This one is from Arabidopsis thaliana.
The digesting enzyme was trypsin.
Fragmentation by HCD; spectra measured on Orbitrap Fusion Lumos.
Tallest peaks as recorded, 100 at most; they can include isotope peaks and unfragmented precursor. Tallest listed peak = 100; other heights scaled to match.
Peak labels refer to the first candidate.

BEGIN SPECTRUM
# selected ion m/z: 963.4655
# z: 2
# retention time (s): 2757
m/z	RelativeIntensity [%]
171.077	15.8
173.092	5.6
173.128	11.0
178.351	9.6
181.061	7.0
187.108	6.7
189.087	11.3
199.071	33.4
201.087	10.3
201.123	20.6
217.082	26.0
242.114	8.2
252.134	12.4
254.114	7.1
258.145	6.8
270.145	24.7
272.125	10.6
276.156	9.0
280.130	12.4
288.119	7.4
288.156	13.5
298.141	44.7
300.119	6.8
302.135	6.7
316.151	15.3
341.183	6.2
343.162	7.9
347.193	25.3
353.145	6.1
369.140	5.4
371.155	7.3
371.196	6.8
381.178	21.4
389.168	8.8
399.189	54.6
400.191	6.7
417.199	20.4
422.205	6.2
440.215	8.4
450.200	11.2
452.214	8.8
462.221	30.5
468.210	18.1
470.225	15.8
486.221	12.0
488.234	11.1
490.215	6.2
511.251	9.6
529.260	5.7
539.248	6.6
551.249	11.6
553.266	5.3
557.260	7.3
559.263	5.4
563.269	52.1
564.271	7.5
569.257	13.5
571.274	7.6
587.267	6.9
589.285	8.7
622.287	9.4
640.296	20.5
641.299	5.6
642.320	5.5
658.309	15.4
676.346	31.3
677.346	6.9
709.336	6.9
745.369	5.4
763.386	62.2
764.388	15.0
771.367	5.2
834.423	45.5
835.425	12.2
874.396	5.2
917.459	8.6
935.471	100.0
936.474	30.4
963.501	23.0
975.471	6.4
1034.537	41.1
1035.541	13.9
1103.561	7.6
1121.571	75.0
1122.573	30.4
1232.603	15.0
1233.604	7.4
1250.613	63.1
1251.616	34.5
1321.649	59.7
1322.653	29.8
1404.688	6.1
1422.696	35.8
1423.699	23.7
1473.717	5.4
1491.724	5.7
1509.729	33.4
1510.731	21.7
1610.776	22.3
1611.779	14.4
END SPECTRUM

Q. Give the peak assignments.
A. 173.092 (internal-TA), 173.128 (internal-VT-CO), 187.108 (internal-SV), 189.087 (a2), 199.071 (b2-H2O), 201.087 (internal-AE), 201.123 (internal-VT), 217.082 (b2), 258.145 (y2-H2O), 276.156 (y2), 288.119 (internal-AES), 288.156 (a3), 298.141 (b3-H2O), 302.135 (internal-TAE), 316.151 (b3), 347.193 (y3), 389.168 (internal-STAE), 399.189 (b4-H2O), 400.191 (b4-H2O+i), 417.199 (b4), 462.221 (y4), 486.221 (b5-H2O), 563.269 (y5), 564.271 (y5+i), 587.267 (b6-H2O), 658.309 (b7-H2O), 676.346 (y6), 677.346 (y6+i), 745.369 (y7-H2O), 763.386 (y7), 764.388 (y7+i), 834.423 (y8), 835.425 (y8+i), 917.459 (y9-H2O), 935.471 (y9), 936.474 (y9+i), 1034.537 (y10), 1035.541 (y10+i), 1103.561 (y11-H2O), 1121.571 (y11), 1122.573 (y11+i), 1232.603 (y12-H2O), 1233.604 (y12-H2O+i), 1250.613 (y12), 1251.616 (y12+i), 1321.649 (y13), 1322.653 (y13+i), 1404.688 (y14-H2O), 1422.696 (y14), 1423.699 (y14+i), 1491.724 (y15-H2O), 1509.729 (y15), 1510.731 (y15+i), 1610.776 (y16), 1611.779 (y16+i)

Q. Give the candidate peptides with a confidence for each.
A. ESVTSTAESVTASLTDAEK
How sure: very strong

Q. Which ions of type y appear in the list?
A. y2, y3, y4, y5, y6, y7, y8, y9, y10, y11, y12, y13, y14, y15 and y16.